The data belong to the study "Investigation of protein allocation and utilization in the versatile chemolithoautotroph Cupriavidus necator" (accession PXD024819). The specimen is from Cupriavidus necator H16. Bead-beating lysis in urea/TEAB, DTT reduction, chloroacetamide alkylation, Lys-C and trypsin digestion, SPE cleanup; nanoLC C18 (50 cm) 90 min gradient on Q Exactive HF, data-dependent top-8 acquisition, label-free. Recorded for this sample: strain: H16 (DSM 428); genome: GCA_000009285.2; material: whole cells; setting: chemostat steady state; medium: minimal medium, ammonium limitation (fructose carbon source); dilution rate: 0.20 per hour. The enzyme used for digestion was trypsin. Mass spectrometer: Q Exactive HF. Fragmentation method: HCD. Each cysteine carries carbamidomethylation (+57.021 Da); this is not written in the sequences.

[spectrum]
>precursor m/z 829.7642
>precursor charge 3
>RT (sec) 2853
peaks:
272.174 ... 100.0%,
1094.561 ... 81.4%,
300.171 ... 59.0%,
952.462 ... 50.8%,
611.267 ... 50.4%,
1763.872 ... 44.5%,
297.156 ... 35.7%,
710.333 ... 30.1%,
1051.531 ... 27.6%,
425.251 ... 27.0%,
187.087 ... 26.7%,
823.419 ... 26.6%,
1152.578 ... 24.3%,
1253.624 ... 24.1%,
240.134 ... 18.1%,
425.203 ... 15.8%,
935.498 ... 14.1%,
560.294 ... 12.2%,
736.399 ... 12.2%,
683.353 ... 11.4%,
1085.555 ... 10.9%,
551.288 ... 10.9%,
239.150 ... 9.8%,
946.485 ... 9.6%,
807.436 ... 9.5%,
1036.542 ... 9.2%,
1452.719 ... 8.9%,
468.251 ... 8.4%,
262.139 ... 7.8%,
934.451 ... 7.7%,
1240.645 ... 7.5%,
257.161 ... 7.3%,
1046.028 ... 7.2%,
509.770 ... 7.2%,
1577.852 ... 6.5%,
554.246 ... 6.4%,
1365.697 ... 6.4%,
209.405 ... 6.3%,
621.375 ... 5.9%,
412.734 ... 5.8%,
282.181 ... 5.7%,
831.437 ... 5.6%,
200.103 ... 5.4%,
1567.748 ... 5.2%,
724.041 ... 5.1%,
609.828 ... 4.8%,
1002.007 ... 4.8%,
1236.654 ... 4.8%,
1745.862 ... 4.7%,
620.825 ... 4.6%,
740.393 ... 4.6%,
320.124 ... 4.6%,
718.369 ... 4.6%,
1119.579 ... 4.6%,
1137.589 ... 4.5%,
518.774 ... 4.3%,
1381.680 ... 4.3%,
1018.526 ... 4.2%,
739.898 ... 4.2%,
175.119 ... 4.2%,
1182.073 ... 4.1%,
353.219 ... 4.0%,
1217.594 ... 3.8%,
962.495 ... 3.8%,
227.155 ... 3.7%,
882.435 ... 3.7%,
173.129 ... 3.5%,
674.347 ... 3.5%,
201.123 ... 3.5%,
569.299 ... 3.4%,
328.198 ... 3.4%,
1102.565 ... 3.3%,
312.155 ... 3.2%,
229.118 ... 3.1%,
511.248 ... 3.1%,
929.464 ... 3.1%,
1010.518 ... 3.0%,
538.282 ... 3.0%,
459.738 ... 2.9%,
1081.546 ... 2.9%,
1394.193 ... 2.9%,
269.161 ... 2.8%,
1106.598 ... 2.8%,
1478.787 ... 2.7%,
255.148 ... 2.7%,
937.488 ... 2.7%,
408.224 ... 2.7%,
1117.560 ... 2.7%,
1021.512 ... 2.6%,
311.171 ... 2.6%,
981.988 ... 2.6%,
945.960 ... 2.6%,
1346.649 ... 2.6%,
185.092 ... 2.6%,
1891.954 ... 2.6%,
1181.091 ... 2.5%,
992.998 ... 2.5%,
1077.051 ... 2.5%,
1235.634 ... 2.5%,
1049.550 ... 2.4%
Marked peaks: 262.139 y2, 425.203 y3, 554.246 y4, 611.267 y5, 710.333 y6, 823.419 y7, 952.462 y8, 1051.531 y9, 1152.578 y10, 1253.624 y11, 1381.680 y12, 1452.719 y13, 1567.748 y14, 1763.872 y16, 882.435 y16(2+), 1891.954 y17, 946.485 y17(2+), 1010.518 y18(2+), 1046.028 y19(2+), 1094.561 y20(2+), 300.171 b2, 1106.598 b10, 934.451 y8-H2O, 1745.862 y16-H2O, 937.488 y17-H2O(2+), 1002.007 y18-NH3(2+), 1085.555 y20-H2O(2+), 1018.526 b9-NH3, 509.770 b9-NH3(2+), 272.174 a2, 173.129 int(TV-CO), 200.103 int(AQ), 201.123 int(TV), 229.118 int(VE), 257.161 int(QK), 297.156 int(PAQ), 312.155 int(PVD), 328.198 int(AQK), 425.251 int(PAQK), 511.248 int(PVDAQ), 621.375 int(PAQKPV)
First choice: LWPAQKPVDAQTTVELVGEYDK
Conf.: 99%
Monoisotopic mass: 2486.2693 Da
Share of listed intensity explained: 69%
Organism: Cupriavidus necator
Precursor neutral mass: 2486.271 Da